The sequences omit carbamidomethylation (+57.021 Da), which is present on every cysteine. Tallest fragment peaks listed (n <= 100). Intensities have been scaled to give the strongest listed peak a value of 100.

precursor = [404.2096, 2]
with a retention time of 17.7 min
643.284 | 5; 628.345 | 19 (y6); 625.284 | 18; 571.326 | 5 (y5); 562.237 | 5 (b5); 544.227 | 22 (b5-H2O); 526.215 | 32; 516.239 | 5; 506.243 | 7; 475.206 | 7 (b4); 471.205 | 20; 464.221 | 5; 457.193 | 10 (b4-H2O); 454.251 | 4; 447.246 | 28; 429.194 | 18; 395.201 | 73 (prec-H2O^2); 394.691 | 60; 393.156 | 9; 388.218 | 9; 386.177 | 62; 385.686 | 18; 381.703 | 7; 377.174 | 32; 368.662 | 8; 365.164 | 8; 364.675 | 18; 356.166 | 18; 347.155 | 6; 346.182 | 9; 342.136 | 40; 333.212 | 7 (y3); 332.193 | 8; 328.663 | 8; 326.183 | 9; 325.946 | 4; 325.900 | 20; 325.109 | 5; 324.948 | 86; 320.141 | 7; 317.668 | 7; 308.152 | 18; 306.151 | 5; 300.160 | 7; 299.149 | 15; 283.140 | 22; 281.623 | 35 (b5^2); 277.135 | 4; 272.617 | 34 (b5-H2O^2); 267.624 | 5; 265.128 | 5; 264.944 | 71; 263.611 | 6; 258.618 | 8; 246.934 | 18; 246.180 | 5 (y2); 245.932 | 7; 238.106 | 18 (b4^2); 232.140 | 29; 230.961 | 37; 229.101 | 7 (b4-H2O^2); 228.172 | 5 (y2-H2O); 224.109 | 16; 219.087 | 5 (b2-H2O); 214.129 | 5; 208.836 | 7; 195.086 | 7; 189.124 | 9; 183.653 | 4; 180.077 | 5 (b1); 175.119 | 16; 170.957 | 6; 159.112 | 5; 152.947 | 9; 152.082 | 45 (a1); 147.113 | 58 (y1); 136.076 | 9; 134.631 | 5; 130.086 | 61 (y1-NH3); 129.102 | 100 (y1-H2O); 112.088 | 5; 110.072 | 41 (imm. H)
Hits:
1. [+42.0106]-HGTHSVK - fair
Observed mass: 806.405 Da

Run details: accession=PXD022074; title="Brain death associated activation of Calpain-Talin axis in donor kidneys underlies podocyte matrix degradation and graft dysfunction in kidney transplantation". Species: Homo sapiens. Sample details: run type: fraction series; material: kidney cortex biopsy, pooled; fraction: gel slice 13. Enzymatic digestion was performed using trypsin. Spectrometer: Q Exactive HF.